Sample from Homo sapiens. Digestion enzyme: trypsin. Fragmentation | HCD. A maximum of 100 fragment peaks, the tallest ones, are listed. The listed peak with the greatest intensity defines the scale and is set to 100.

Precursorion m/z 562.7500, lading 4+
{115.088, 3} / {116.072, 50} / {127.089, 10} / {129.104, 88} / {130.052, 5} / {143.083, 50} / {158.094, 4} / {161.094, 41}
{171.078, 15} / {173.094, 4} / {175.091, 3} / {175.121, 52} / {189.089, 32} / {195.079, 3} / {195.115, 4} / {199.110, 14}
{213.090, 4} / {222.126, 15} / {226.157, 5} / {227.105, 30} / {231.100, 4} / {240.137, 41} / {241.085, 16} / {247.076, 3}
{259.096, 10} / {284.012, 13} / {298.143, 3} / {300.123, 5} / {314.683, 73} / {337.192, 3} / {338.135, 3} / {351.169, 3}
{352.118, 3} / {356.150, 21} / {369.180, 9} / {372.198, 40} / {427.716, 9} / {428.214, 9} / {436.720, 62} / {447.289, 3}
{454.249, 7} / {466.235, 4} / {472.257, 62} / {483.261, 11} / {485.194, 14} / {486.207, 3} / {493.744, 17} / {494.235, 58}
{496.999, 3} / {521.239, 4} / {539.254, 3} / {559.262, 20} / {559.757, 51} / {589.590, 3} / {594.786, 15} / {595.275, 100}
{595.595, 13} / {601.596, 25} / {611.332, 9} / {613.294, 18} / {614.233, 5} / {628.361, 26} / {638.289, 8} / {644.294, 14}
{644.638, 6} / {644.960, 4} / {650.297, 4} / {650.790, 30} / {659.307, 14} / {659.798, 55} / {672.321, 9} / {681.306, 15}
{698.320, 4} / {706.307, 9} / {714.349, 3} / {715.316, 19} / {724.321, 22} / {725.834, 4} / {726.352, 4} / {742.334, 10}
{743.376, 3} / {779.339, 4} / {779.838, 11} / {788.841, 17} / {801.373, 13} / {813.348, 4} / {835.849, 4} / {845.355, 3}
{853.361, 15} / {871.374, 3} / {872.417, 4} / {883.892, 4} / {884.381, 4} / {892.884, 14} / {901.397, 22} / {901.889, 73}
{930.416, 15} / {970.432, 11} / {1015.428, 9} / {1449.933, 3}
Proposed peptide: STEKPEEEEAMDEDRPAER 99%
Elemental formula: C89H142N26O40S; Theoretical neutral mass: 2246.9597 Da; Error: +5.0 ppm; Source protein: Visual system homeobox 2 (VSX2, P58304); Protein positions: 333-351; Taxon: Homo sapiens; Residues whose order the peaks leave open: S1-T2, P16-E18
Explained peaks: 158.094 -> y1-NH3, 161.094 -> a2, 171.078 -> b2-H2O, 175.121 -> y1, 189.089 -> b2, 199.110 -> PE-CO internal, 213.090 -> TE-H2O internal, 226.157 -> KP internal, 227.105 -> PE internal, 231.100 -> TE internal, 241.085 -> EE-H2O internal, 247.076 -> MD internal, 259.096 -> EE internal, 298.143 -> PAE internal, 300.123 -> b3-H2O, 314.683 -> y5²⁺, 356.150 -> PEE internal, 372.198 -> y6²⁺, 427.716 -> y7-H2O²⁺, 428.214 -> y7-H2O²⁺ iso1, 436.720 -> y7²⁺, 454.249 -> y4-H2O, 472.257 -> y4, 485.194 -> PEEE internal, 494.235 -> y8²⁺, 559.757 -> y9²⁺, 595.275 -> y10²⁺, 601.596 -> y15³⁺, 611.332 -> y5-NH3, 628.361 -> y5, 644.294 -> y16³⁺, 650.790 -> y11-H2O²⁺, 659.798 -> y11²⁺, 672.321 -> b6, 715.316 -> y12-H2O²⁺, 724.321 -> y12²⁺, 779.838 -> y13-H2O²⁺, 788.841 -> y13²⁺, 801.373 -> b7, 853.361 -> y14²⁺, 892.884 -> y15-H2O²⁺, 901.889 -> y15²⁺, 930.416 -> b8, 970.432 -> y8-NH3